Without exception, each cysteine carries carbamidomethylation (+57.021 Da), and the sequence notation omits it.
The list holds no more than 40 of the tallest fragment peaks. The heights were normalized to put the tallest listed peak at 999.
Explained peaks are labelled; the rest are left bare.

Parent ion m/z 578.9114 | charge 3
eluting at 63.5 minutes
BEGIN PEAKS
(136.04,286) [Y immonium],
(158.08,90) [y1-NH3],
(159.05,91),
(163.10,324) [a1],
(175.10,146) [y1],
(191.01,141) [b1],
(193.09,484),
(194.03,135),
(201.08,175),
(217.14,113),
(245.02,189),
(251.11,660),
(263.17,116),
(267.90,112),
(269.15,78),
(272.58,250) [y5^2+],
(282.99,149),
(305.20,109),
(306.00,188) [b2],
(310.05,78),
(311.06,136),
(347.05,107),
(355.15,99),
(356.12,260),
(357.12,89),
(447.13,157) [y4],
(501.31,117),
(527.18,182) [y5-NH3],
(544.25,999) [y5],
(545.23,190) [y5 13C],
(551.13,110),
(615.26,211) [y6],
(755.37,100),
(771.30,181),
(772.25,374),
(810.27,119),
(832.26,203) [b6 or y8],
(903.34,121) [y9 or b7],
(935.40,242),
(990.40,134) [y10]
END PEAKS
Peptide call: (carb)-FDEYFSAGCAPGSQR - leaning, 80%; else something unlisted - doubtful, 20%

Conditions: Protein cleavage by trypsin. MS/MS fragmentation: HCD. The fragment scans are low resolution (about ±0.5 m/z).